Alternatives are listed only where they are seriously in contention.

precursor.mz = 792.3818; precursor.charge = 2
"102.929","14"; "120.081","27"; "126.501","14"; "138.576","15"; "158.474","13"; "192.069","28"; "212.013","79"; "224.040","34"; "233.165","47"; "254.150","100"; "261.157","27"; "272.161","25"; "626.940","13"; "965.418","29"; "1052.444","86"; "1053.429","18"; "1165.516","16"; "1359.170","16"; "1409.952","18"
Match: GTIFISSTDESGNQK
Match probability: 0.90
Modifications: none; Error: +1.0 ppm; Matched intensity: 58%; Bonds covered: 4 of 14; Taxon: Bacillus subtilis; Termini: one end was not made by the enzyme
Peaks accounted for: 120.08 [immonium F], 233.17 [internal-IF-CO], 254.15 [b(3)-H2O], 261.16 [internal-IF], 272.16 [b(3)], 965.42 [y(9)], 1052.44 [y(10)], 1165.52 [y(11)]

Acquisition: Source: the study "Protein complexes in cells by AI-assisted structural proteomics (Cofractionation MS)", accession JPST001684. The sample is from Bacillus subtilis subsp. subtilis str. 168. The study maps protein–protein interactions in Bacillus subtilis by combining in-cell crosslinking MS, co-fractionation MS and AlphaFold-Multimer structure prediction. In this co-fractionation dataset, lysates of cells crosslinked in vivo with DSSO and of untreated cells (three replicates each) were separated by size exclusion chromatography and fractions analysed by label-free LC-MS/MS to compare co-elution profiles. Sample details: strain: 168. Proteolysis: trypsin. Measured on Q Exactive.